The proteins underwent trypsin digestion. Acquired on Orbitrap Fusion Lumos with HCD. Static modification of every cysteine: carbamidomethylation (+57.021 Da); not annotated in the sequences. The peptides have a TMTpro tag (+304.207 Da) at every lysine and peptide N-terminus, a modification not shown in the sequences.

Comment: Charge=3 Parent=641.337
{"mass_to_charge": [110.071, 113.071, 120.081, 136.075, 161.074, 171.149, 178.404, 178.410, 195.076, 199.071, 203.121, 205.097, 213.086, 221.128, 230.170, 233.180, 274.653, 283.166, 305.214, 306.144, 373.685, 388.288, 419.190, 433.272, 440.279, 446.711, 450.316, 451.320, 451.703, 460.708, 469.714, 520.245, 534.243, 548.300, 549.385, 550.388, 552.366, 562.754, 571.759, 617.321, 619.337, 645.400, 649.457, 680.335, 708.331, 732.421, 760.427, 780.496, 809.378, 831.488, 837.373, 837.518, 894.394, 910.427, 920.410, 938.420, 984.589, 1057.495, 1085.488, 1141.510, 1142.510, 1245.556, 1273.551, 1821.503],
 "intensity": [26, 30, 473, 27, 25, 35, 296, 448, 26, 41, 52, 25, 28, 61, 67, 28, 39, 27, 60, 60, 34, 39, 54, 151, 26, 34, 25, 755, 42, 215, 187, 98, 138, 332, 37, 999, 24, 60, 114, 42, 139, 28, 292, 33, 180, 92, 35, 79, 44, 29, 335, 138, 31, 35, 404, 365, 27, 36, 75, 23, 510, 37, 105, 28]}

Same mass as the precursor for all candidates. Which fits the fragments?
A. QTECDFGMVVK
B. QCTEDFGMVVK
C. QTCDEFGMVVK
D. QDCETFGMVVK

Choice D, QDCETFGMVVK. A count of matched b and y ions gives 11 for A, 11 for B, 12 for C and 14 for D.

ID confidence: confident
Fragment ions: F immonium (120.081), FG internal (205.097), whole tag (305.214), TFG internal (306.144), b1 (433.272), y1 (451.320), b2 (548.300), y2 (550.388), y3 (649.457), a3 (680.335), b3 (708.331), y4 (780.496), a4 (809.378), b4 (837.373), y5 (837.518), a5 (910.427), b5-H2O (920.410), b5 (938.420), y6 (984.589), a6 (1057.495), b6 (1085.488), b7 (1142.510), a8 (1245.556), b8 (1273.551)